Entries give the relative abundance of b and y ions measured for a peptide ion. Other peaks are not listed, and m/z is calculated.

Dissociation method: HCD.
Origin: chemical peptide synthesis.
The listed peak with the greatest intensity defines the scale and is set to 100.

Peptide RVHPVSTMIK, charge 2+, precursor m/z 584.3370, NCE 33
147.1128: 55.08 [y1]
256.1768: 2.74 [b2]
260.1969: 35.62 [y2]
295.1821: 12.71 [b5++]
338.6981: 8.40 [b6++]
389.2219: 65.92 [b7++]
391.2374: 7.80 [y3]
393.2357: 28.98 [b3]
454.7422: 22.78 [b8++]
492.2850: 4.86 [y4]
511.2842: 3.88 [b9++]
579.3171: 9.38 [y5]
589.3569: 16.49 [b5]
676.3889: 6.63 [b6]
775.4382: 18.96 [y7]
777.4366: 30.79 [b7]
908.4771: 100.00 [b8]
912.4971: 4.26 [y8]
1021.5612: 49.07 [b9]

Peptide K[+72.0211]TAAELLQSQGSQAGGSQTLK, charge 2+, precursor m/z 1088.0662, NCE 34
147.1128: 16.33 [y1]
260.1969: 13.96 [y2]
302.1711: 47.22 [b2]
361.2445: 26.98 [y3]
373.2082: 88.67 [b3]
444.2453: 34.38 [b4]
489.3031: 10.60 [y4]
573.2878: 34.18 [b5]
576.3351: 22.03 [y5]
633.3566: 24.67 [y6]
686.3719: 28.71 [b6]
690.3781: 84.67 [y7]
761.4152: 57.08 [y8]
799.4560: 18.40 [b7]
889.4738: 14.10 [y9]
927.5146: 5.14 [b8]
976.5058: 18.58 [y10]
1033.5272: 82.18 [y11]
1161.5858: 19.29 [y12]
1248.6179: 100.00 [y13]
1376.6764: 33.81 [y14]
1489.7605: 32.10 [y15]
1602.8446: 8.23 [y16]
1731.8872: 6.29 [y17]

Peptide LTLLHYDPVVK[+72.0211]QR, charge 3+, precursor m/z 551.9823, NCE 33
175.1190: 23.82 [y1]
215.1390: 14.87 [b2]
252.1505: 2.27 [y3++]
301.6847: 5.41 [y4++]
303.1775: 15.25 [y2]
328.2231: 2.16 [b3]
399.7452: 5.27 [y6++]
428.7318: 6.42 [b7++]
477.2582: 2.10 [b8++]
503.2936: 47.58 [y3]
578.3661: 6.40 [b5]
602.3621: 100.00 [y4]
607.3198: 24.12 [y9++]
663.8619: 3.10 [y10++]
701.4304: 11.39 [y5]
720.4039: 8.81 [y11++]
741.4294: 4.24 [b6]
770.9277: 8.42 [y12++]
798.4832: 59.77 [y6]
856.4564: 36.35 [b7]
913.5101: 22.90 [y7]
953.5091: 10.13 [b8]
1052.5775: 5.73 [b9]
1076.5735: 27.10 [y8]
1151.6459: 1.58 [b10]
1213.6324: 6.90 [y9]

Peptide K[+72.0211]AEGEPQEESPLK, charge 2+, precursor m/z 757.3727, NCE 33
147.1128: 10.03 [y1]
260.1969: 2.75 [y2]
272.1605: 37.23 [b2]
357.2496: 19.96 [y3]
401.2031: 34.35 [b3]
444.2816: 23.35 [y4]
458.2245: 7.46 [b4]
464.2427: 5.71 [y8++]
573.3243: 9.59 [y5]
587.2672: 8.34 [b5]
702.3668: 8.34 [y6]
830.4254: 3.08 [y7]
927.4782: 100.00 [y8]
1056.5208: 7.26 [y9]
1113.5422: 36.89 [y10]
1157.4957: 1.09 [b10]
1242.5848: 48.29 [y11]
1313.6219: 20.83 [y12]

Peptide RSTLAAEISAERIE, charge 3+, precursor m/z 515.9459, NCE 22
148.0604: 10.00 [y1]
261.1445: 4.00 [y2]
265.1583: 2.00 [b5++]
300.6768: 10.00 [b6++]
309.1663: 3.00 [y5++]
352.6823: 22.00 [y6++]
365.1981: 31.01 [b7++]
409.2243: 20.00 [y7++]
417.2456: 7.00 [y3]
421.7402: 21.00 [b8++]
458.2722: 6.00 [b4]
465.2562: 24.00 [b9++]
473.7456: 2.00 [y8++]
529.3093: 21.00 [b5]
546.2882: 33.01 [y4]
600.3464: 26.00 [b6]
617.3253: 43.99 [y5]
643.3466: 12.00 [b12++]
699.8886: 15.00 [b13++]
704.3574: 100.00 [y6]
729.3890: 99.02 [b7]
817.4414: 15.00 [y7]
842.4730: 13.00 [b8]
929.5051: 2.00 [b9]
946.4840: 2.00 [y8]

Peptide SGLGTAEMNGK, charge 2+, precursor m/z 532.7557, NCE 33
145.0608: 9.77 [b2]
147.1128: 100.00 [y1]
204.1343: 16.82 [y2]
258.1448: 22.90 [b3]
315.1663: 15.65 [b4]
318.1772: 12.46 [y3]
449.2177: 12.67 [y4]
578.2603: 8.96 [y5]
649.2974: 10.86 [y6]
750.3451: 18.47 [y7]
807.3665: 19.21 [y8]

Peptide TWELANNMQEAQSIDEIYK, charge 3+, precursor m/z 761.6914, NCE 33
147.1128: 76.27 [y1]
288.1343: 21.68 [b2]
310.1761: 13.27 [y2]
417.1768: 14.37 [b3]
530.2609: 21.02 [b4]
552.3028: 9.96 [y4]
601.2980: 100.00 [b5]
662.3250: 9.47 [y11++]
667.3297: 10.16 [y5]
715.3409: 8.50 [b6]
867.4458: 13.01 [y7]
995.5044: 9.31 [y8]